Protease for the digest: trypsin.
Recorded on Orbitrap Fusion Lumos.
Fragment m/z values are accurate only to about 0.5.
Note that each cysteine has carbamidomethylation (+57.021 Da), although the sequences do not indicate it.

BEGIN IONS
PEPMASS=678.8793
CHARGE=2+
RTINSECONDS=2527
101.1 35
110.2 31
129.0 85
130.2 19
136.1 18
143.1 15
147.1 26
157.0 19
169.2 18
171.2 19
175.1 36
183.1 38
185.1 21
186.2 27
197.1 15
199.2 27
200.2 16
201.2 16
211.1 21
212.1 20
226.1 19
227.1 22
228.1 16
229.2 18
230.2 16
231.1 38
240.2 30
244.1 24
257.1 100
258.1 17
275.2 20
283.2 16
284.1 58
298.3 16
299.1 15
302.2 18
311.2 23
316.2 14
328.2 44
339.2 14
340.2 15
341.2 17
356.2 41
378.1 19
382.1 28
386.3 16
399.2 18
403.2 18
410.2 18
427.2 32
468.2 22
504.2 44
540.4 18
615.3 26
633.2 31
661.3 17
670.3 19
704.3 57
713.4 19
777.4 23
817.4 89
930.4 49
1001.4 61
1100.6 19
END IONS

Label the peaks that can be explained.
mz,ion
147.1,y1 +K
275.2,y3 +GA
403.2,y4 +Q
504.2,y5 +T
633.2,y6 +E
704.3,y7 +A
817.4,y8 +I
930.4,y9 +I
1001.4,y10 +A
1100.6,y11 +V
129.0,b2 +AG
257.1,b3 +Q
356.2,b4 +V
427.2,b5 +A
540.4,b6 +I
240.2,b3-NH3
339.2,b4-NH3
410.2,b5-NH3
101.1,a2
229.2,a3
328.2,a4
399.2,a5
615.3,y6-H2O or y12^2

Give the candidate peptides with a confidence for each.
AGQVAIIAETQGAK
Confidence in the match: confident
Also possible: none in contention

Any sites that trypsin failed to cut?
No missed sites.

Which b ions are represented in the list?
b2, b3, b4, b5 and b6.

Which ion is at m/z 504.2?
The peak at m/z 504.2 is the ion y5, which here means the last 5 residues (TQGAK), charge 1+.

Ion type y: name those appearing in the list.
y1, y3, y4, y5, y6, y7, y8, y9, y10 and y11.